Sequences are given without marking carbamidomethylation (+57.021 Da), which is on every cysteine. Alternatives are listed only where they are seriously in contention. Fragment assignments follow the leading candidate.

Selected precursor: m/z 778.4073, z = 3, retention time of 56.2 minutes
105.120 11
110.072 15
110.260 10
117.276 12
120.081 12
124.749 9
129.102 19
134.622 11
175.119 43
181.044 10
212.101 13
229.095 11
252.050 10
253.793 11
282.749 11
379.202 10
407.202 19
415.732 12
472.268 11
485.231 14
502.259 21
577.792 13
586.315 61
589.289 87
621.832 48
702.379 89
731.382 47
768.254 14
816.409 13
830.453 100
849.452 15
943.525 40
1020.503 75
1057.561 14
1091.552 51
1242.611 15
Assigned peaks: imm H = 110.072, imm F = 120.081, y1 = 175.119, int. PN = 212.101, int. NN = 229.095, b4 = 407.202, b8^2+ = 415.732, b9^2+ = 472.268, y4-NH3 = 485.231, y4 = 502.259, b11-NH3^2+ = 577.792, b11^2+ = 586.315, y5 = 589.289, b12^2+ = 621.832, y6 = 702.379, b7 = 731.382, b16^2+ = 816.409, b8 = 830.453, y7 = 849.452, b9 = 943.525, y9 = 1020.503, b10 = 1057.561, y10 = 1091.552
Top hit: (+42.01)-VAGHPNIVINNAAGNFISPTER
Assignment confidence: tentative, 55%
Lower-ranked matches: none

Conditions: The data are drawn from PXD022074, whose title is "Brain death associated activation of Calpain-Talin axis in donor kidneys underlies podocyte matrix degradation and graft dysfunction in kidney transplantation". Source organism: Homo sapiens. Sample details: run type: fraction series; material: kidney cortex biopsy, pooled; fraction: gel slice 17. The enzyme used for digestion was trypsin. Measured on Q Exactive HF.